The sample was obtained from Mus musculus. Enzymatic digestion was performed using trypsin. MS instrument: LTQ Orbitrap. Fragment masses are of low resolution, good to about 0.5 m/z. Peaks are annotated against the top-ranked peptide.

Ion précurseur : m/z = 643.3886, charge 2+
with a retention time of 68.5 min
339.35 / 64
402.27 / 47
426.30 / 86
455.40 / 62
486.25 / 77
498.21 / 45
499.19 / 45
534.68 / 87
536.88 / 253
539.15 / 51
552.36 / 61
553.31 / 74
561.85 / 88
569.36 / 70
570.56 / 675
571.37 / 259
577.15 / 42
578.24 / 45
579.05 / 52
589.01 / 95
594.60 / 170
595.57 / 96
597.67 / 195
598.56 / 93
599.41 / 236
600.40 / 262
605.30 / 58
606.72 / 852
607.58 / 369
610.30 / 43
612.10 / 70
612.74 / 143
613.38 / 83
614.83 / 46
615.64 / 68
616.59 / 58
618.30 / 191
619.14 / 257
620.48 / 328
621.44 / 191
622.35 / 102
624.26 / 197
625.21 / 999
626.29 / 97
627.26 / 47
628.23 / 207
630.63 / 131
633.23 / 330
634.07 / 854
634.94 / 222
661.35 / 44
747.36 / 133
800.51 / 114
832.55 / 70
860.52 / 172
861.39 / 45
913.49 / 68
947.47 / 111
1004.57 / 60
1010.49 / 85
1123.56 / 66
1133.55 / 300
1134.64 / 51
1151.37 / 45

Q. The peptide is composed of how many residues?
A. Its length is 11 residues.

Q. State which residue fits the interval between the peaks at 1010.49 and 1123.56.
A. Delta = 113.07; match: leucine or isoleucine (L/I) (residue mass 113.08).

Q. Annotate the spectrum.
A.
339.35 → y3+ +GEK(+6)
426.30 → y4+ +S
539.15 → y5+ +L
800.51 → y7+ +NF
913.49 → y8+ +L
1010.49 → y9+ +P
1123.56 → y10+ +L
486.25 → b4+
600.40 → b5+ +N
747.36 → b6+ +F
860.52 → b7+ +L
947.47 → b8+ +S
1004.57 → b9+ +G
1133.55 → b10+ +E
832.55 → a7+
634.07 → prec-H2O++
861.39 → b7+ iso1
1134.64 → b10+ iso1

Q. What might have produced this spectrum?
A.
- R(+6)LPLNFLSGEK(+6), 0.99

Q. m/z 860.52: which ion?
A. The ion at m/z 860.52 is b7+, corresponding to the first 7 residues (RLPLNFL), charge 1+.

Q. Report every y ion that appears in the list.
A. y3, y4, y5, y7, y8, y9 and y10.